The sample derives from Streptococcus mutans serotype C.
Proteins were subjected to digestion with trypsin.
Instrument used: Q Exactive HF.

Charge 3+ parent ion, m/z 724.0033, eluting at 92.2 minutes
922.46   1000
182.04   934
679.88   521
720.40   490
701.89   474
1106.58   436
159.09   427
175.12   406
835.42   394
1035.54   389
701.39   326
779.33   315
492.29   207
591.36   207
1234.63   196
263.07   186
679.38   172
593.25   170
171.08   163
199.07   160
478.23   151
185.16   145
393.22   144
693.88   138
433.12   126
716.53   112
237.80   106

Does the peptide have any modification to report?
Yes. To be listed: oxidation on M2.

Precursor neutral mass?
2168.988 Da; that is (m/z − 1.00728) times 3.

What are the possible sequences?
DM(ox)SDDDLKQALSDEVVFAR
Confidence in the match: high, 99%
Lower-ranked matches: none in contention

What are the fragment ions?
{"y1": 175.12, "b2-CH4SO": 199.07, "b2": 263.07, "y3": 393.22, "int(SDDD)": 433.12, "y4": 492.29, "y5": 591.36, "y6": 720.40, "y7": 835.42, "y8": 922.46, "y9": 1035.54, "y10": 1106.58, "y11": 1234.63}

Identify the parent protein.
Cation-transporting P-type ATPase (IGS65_000915, A0AAX1K2Q8), residues 614 to 632.